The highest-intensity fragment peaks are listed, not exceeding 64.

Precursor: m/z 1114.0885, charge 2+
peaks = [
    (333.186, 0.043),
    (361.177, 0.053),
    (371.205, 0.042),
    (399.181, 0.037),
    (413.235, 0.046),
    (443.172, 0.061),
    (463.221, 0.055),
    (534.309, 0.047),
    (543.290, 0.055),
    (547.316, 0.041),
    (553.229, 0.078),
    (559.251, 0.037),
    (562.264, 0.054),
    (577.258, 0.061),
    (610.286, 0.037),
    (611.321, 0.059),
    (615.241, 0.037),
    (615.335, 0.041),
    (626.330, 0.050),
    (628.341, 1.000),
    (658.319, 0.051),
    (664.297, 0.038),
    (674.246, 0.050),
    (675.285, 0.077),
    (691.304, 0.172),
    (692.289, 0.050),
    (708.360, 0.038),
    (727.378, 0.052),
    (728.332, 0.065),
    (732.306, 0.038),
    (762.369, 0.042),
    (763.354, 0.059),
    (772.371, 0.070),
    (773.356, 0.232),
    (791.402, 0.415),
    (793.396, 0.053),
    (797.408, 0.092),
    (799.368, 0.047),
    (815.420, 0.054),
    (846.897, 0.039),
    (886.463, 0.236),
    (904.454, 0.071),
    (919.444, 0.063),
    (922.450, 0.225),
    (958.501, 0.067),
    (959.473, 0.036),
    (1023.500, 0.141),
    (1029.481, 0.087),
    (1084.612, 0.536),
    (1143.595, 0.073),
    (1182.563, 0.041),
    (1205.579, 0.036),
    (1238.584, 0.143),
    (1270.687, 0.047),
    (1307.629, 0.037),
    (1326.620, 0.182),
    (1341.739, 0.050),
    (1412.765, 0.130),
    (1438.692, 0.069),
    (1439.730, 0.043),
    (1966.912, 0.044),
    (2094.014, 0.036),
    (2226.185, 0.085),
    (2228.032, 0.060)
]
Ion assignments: 333.186 y3 +TGR; 1084.612 y11; 1270.687 y12 +W; 1341.739 y13 +A; 1412.765 y14 +A; 413.235 b4; 815.420 b8; 886.463 b9 +A; 615.335 y6-NH3; 797.408 b8-H2O
Potential peptides:
#1 LIDAETTAAAWPNVAAVSITGR, probability 0.90
Elemental formula: C98H159N27O32; Error: -0.9 ppm; Matched intensity: 21%; Backbone bonds with an ion: 6 of 21; Species: Homo sapiens; Neutral mass: 2226.162 Da; Residues whose order the peaks leave open: L1-A4, E5-A8, P12-I19, T20-R22

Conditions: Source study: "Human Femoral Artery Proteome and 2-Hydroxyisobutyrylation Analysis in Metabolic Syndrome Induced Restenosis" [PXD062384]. Organism(s): Homo sapiens. The digest was prepared with trypsin. The experiment used timsTOF Pro as its mass spectrometer. Multiply charged fragments may be listed at their singly charged m/z, since the data were charge-deconvoluted.